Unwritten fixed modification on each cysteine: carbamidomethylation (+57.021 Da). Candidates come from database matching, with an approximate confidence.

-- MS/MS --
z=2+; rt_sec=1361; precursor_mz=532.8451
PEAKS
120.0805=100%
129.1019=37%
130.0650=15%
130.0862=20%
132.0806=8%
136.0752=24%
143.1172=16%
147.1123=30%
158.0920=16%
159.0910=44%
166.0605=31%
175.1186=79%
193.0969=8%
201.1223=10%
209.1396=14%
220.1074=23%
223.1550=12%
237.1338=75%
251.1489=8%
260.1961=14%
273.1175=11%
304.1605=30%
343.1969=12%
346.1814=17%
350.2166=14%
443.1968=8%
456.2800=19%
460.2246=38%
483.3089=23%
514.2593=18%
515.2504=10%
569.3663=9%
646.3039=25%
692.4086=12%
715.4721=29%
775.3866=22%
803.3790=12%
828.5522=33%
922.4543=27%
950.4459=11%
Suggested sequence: VHISALALLK (very high)
Precursor error: +0.3 ppm
Intensity explained: 33%
Bond coverage: 6 of 9
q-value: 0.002
Organism: Arabidopsis thaliana
Order not shown by the fragments: S4-A7
Matched peaks:
* 129.1019 = y1-18
* 130.0862 = y1-17
* 147.1123 = y1
* 209.1396 = a2
* 237.1338 = b2
* 260.1961 = y2
* 343.1969 = internal SALA
* 350.2166 = b3
* 483.3089 = y9^2
* 692.4086 = b7
* 715.4721 = y7
* 828.5522 = y8

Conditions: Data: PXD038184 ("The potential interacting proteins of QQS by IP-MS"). Source organism: Arabidopsis thaliana. The sample: material: anthers; time: flower stage 12-15; extract: immunoprecipitate. For digestion, trypsin was used. Mass spectrometer: LTQ. Fragmentation method: HCD.